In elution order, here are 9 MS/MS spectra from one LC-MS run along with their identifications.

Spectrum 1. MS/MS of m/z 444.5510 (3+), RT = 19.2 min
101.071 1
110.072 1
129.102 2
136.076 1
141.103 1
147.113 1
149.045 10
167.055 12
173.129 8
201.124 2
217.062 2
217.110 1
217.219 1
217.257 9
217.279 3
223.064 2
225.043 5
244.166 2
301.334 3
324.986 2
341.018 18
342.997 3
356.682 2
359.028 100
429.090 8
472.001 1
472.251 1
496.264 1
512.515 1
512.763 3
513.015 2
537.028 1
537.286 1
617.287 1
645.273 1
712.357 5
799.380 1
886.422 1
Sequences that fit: {"TVSSASSPAMTHR": "strong, 90%"}
Matched peaks: a2 (173.13), y6 (712.36), y6^2 (356.68), b2 (201.12), imm(H) (110.07), y8 (886.42)

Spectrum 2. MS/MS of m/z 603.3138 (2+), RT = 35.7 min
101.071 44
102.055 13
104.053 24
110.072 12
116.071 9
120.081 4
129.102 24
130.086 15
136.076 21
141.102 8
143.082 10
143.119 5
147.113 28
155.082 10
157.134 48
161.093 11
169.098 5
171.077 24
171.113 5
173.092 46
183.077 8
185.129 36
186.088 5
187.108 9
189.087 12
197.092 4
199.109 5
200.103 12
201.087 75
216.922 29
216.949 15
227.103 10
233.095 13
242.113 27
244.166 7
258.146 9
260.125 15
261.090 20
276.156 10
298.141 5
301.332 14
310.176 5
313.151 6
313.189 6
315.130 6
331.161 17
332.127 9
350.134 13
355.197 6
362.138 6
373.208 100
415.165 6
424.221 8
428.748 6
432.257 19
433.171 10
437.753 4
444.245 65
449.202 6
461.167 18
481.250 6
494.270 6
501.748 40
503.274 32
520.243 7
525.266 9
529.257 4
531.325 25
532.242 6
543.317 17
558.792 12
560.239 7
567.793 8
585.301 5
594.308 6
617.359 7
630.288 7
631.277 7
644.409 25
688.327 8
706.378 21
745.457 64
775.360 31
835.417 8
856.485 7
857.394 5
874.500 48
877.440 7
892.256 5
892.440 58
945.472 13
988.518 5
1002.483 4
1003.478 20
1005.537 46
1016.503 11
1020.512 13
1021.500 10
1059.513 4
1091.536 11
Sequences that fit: {"AEMETLVREK": "very strong, 99%"}
Matched peaks: b2 (201.09), y6 (745.46), y7 (874.50), a2 (173.09), y8 (1005.54), y8^2 (503.27), y1 (147.11), y5 (644.41), y4 (531.33), y1-H2O (129.10), imm(M) (104.05), y3 (432.26), b4 (461.17), y1-NH3 (130.09), imm(E) (102.06), y9-H2O^2 (558.79), y2 (276.16), b3 (332.13), y2-H2O (258.15), b2-H2O (183.08), y9^2 (567.79), y7-H2O (856.49), int. MET (362.14), y8-H2O^2 (494.27), y7-H2O^2 (428.75), precursor-H2O^2 (594.31), y8-NH3 (988.52), b9 (1059.51), y7^2 (437.75)

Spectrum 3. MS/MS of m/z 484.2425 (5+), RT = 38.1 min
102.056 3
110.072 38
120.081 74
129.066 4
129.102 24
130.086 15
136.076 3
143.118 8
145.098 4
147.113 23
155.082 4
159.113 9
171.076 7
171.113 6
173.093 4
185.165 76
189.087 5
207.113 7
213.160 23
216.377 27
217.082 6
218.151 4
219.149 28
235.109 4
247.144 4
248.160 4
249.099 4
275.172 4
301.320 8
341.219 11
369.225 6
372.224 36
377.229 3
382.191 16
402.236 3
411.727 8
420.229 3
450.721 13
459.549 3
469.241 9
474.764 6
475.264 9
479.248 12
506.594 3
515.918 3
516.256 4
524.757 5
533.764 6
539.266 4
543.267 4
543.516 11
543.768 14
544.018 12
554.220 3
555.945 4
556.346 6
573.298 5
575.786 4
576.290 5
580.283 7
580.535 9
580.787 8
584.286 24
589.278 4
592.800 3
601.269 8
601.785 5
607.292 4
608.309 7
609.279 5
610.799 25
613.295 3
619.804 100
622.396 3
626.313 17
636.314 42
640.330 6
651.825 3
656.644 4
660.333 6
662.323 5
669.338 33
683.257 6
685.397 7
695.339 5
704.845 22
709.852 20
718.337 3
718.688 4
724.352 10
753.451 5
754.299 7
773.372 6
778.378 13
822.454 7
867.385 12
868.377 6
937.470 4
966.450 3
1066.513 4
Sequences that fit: {"VFSVNNFQRRGPDHHFSGSTK": "very strong, 99%"}
Matched peaks: imm(F) (120.08), imm(H) (110.07), a2 (219.15), y1-H2O (129.10), y1 (147.11), y6 (626.31), y7^2 (382.19), y1-NH3 (130.09), y8^2 (450.72), y5 (479.25), y19^3 (724.35), y6-H2O (608.31), y20^3 (773.37), y18^3 (695.34), y6-NH3 (609.28), y17^3 (662.32), b2 (247.14), y2 (248.16), b13^3 (506.59)

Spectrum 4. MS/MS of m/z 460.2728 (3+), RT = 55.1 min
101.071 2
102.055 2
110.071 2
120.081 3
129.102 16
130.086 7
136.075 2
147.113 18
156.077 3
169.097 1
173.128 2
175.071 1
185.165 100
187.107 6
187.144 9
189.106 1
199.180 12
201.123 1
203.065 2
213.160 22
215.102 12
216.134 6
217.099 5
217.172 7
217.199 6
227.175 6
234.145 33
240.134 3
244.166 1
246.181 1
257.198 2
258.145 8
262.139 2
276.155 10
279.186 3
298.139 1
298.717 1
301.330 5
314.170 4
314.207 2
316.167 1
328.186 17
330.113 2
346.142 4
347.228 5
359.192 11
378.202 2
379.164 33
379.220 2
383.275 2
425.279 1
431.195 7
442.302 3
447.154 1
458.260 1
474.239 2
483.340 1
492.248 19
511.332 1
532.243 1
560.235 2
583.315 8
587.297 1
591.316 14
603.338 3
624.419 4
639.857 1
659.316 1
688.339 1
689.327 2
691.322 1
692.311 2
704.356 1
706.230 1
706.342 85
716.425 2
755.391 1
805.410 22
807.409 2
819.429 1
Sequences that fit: {"LLRIQPAEVPDK": "strong, 90%"}
Matched peaks: y1 (147.11), y1-H2O (129.10), a2 (199.18), y3 (359.19), y1-NH3 (130.09), b2 (227.18), b5 (624.42), y2 (262.14), imm(E) (102.06), imm(Q) (101.07), b3 (383.28), y7^2 (378.20), y4 (458.26), y5 (587.30), y7 (755.39)
Looks chimeric with: LVDVICEK, charge 2, m/z 459.75; its peaks: b2 (213.16), y2 (276.16), b3 (328.19), y3 (379.16), y4 (492.25), y5 (591.32), y6 (706.34), y7 (805.41)

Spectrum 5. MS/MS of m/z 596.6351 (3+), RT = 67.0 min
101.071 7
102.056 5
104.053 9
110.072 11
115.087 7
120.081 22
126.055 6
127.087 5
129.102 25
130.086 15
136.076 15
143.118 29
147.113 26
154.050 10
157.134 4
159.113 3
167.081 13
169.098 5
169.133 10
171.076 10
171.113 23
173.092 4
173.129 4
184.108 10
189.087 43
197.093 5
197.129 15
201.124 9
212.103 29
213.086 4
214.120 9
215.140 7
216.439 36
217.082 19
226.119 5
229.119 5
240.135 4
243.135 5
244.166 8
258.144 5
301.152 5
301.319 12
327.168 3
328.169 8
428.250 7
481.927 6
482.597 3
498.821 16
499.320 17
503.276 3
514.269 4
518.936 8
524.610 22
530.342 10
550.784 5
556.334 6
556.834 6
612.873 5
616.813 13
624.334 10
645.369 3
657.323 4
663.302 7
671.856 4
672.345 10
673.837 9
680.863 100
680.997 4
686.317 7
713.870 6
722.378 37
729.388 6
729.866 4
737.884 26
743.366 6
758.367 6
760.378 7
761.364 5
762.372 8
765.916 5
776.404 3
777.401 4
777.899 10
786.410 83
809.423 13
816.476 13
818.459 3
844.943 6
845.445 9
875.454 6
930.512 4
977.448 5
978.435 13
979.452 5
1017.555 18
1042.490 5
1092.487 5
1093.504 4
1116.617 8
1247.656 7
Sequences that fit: {"SEPNPLRSMMDNIRK": "very strong, 99%"}
Matched peaks: y11^2 (680.86), y13^2 (786.41), a2 (189.09), y12^2 (737.88), y1 (147.11), y1-H2O (129.10), y13^3 (524.61), b2 (217.08), y1-NH3 (130.09), y13-NH3^2 (777.90), y11-NH3^2 (672.35), y4 (530.34), imm(M) (104.05), y8-NH3 (977.45), imm(E) (102.06), y11-H2O^2 (671.86), y5 (645.37), y6 (776.40)

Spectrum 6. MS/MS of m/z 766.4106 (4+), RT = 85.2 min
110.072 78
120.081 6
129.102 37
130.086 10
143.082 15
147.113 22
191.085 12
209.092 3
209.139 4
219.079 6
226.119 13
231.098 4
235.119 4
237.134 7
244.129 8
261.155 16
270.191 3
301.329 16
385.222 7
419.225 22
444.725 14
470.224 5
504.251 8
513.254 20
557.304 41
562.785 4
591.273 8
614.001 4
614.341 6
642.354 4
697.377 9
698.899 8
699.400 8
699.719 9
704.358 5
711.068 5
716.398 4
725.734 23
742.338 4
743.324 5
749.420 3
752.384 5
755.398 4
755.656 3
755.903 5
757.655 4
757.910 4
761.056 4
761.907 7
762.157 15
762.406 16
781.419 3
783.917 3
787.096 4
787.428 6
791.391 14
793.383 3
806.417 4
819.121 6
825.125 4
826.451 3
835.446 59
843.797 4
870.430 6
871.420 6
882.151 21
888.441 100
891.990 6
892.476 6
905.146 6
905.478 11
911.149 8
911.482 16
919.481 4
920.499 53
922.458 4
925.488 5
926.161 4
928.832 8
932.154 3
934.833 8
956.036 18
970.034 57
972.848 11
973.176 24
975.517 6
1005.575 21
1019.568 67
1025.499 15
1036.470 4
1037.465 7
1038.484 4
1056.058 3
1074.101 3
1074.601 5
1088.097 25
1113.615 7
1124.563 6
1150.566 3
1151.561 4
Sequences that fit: {"LRDSLGRTVDLGLTGDLGVVHPSLGDSANK": "very strong, 99%"}
Matched peaks: y9 (888.44), imm(H) (110.07), b20^2 (1019.57), b16^2 (835.45), b19^2 (970.03), b18^2 (920.50), b10^2 (557.30), y1-H2O (129.10), b21^2 (1088.10), b29^3+i (973.18), b21^3 (725.73), y1 (147.11), y4 (419.23), y10^2 (513.25), y2 (261.16), precursor-NH3^4+i (762.41), b27^3+i (911.48), y10 (1025.50), precursor-NH3^4 (762.16), y9^2 (444.73), y8 (791.39), b29^3 (972.85), y1-NH3 (130.09), y14^2 (697.38), b27^3 (911.15), y10-H2O^2 (504.25), b28^3 (934.83), y2-NH3 (244.13), b13^2+i (699.40), b13^2 (698.90), y6 (591.27), int. VH (237.13), b3 (385.22), precursor-H2O^4 (761.91), y9-NH3 (871.42), b23^3+i (787.43), y11 (1124.56), b17^2 (891.99), y20^2 (975.52), y9-H2O (870.43), b18^3+i (614.34), y7 (704.36), int. PSLGD (470.22), b6 (642.35), b25^3 (843.80), b18^3 (614.00), int. HP (235.12), int. VH-CO (209.14), b23^3 (787.10), y11^2 (562.79), b14^2 (749.42), b2 (270.19)

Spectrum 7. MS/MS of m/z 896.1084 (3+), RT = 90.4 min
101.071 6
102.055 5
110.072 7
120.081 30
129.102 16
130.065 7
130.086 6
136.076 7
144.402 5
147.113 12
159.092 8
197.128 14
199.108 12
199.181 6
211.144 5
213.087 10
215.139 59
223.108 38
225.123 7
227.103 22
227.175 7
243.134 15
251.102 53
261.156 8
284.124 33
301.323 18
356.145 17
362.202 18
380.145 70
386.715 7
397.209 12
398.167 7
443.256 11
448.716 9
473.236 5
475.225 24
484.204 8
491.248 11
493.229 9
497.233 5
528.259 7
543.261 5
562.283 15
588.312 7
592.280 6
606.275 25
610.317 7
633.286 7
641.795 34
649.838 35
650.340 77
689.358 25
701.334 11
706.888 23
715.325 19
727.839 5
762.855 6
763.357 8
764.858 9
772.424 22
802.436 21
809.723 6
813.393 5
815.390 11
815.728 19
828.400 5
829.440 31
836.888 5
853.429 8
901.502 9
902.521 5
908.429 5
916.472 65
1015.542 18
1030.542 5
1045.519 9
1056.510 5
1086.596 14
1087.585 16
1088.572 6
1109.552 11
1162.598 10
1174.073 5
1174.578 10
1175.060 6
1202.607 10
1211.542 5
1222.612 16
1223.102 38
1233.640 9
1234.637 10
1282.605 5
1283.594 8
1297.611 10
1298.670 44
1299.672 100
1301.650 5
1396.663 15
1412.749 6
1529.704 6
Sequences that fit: {"ELPEEQQQRWEAFVSGPLAETNK": "very strong, 99%"}
Matched peaks: y9 (916.47), a2 (215.14), y8 (829.44), imm(F) (120.08), y7 (772.42), y3 (362.20), y10 (1015.54), int. PEE (356.15), y1-H2O (129.10), y21^2 (1222.61), y5 (562.28), b2 (243.13), y1 (147.11), y4 (491.25), y19^2 (1109.55), y20^2+i (1174.58), y11 (1162.60), y12+i (1234.64), y12 (1233.64), y2 (261.16), int. PEEQ (484.20), b12^2+i (763.36), imm(W) (159.09), y7^2 (386.72), b2-H2O (225.12), b12^2 (762.86), imm(Q) (101.07), y1-NH3 (130.09), a1 (102.06), y20^2 (1174.07), y4-H2O (473.24)

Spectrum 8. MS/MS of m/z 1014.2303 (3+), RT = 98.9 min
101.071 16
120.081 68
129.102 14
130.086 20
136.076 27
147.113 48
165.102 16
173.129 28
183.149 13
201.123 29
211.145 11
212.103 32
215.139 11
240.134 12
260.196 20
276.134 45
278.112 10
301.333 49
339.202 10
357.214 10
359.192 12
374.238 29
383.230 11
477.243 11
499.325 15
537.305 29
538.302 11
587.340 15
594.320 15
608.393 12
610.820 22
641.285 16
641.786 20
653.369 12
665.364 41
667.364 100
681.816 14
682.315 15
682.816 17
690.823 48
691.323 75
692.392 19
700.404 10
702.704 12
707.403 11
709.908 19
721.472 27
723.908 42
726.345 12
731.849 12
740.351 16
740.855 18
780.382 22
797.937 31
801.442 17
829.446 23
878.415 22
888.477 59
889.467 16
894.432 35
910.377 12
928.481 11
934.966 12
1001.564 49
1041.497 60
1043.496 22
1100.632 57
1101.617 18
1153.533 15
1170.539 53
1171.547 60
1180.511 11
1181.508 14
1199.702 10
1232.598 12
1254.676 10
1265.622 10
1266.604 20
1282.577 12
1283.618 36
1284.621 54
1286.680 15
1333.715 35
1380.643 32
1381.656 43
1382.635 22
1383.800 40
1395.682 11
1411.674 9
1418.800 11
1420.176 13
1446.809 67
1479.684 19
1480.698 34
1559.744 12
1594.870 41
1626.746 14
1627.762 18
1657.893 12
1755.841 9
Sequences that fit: {"LPLQRLPSQGNELPNPSVVLSTNSPAALK": "very strong, 99%"}
Matched peaks: b12^2 (667.36), b13 (1446.81), y9 (888.48), y11 (1100.63), y10 (1001.56), y1 (147.11), b13^2 (723.91), y16 (1594.87), y14 (1383.80), b12 (1333.72), y16^2 (797.94), b10-NH3^2 (537.31), b6 (721.47), b15^2 (829.45), y1-NH3 (130.09), y2 (260.20), y14^2 (692.39), y8 (801.44), imm(Q) (101.07), y25-NH3^2 (1286.68), y5 (499.33), b11-NH3^2 (594.32), y1-H2O (129.10), a2 (183.15), b5 (608.39), int. PAA (240.13), b15 (1657.89), b2 (211.15), int. PSVV (383.23), y7 (700.40), int. PLQ (339.20), y12 (1199.70)
Looks chimeric with: VTGTLDANRSSYDVFQLEFNDGAYNIK, charge 3, m/z 1013.16; its peaks: b2 (201.12), b4 (359.19), y3 (374.24), y6 (665.36), y8 (894.43), b9 (928.48), y9 (1041.50), y10 (1170.54), y11 (1283.62), b13 (1380.64)

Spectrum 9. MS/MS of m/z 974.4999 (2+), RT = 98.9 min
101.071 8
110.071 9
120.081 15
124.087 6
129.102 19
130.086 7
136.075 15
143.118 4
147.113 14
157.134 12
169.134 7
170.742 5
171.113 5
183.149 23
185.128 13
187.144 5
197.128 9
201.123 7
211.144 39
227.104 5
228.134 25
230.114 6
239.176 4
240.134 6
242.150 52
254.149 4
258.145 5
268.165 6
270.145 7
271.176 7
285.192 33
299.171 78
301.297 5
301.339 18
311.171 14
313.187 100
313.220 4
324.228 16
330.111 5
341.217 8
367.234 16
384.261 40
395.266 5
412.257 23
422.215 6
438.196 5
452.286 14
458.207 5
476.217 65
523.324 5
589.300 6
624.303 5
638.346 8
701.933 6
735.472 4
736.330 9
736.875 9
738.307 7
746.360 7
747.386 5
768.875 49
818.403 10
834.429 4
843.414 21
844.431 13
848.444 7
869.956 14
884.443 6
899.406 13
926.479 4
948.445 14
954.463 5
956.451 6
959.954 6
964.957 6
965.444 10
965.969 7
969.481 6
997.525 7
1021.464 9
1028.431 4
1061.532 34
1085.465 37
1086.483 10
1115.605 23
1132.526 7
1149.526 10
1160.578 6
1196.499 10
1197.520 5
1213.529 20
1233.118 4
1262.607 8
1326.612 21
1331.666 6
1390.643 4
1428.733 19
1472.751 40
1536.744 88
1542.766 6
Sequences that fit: {"AIGAVPLIQGEYM(ox)IPCEK": "very strong, 99%"}
Matched peaks: b4 (313.19), y13 (1536.74), int. IQG (299.17), y4 (476.22), b3 (242.15), y13^2 (768.88), a5 (384.26), y13-CH4SO (1472.75), int. PL (211.14), y9 (1085.47), a4 (285.19), int. GAV (228.13), int. PL-CO (183.15), b5 (412.26), y11 (1326.61), y10 (1213.53), y1-H2O (129.10), int. PLI (324.23), imm(Y) (136.08), y1 (147.11), int. PLIQ (452.29), b2 (185.13), y7 (899.41), a2 (157.13), y14^2 (818.40), y10-CH4SO (1149.53), y10-NH3 (1196.50), y9-CH4SO (1021.46), int. VP (197.13), y13-CH4SO^2 (736.88), y6 (736.33), imm(Q) (101.07), int. PLIQGE (638.35), int. IGAV (341.22), y11-CH4SO (1262.61), y1-NH3 (130.09), precursor-NH3^2 (965.97), int. VP-CO (169.13), y5 (589.30), int. AVP (268.17), y4-H2O (458.21), int. IG (171.11), y2-H2O (258.15), int. PCE (330.11), y8 (1028.43), b8 (735.47), int. IG-CO (143.12)

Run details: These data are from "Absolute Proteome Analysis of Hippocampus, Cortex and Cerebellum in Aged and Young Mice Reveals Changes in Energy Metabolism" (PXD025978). The biological source of the sample is Mus musculus. Sample details: strain: C57BL/10J; extract: SDS lysate, MED FASP LysC and trypsin digest. The proteins were cleaved with trypsin. The fragmentation method was HCD, and the measurements were made on Q Exactive HF.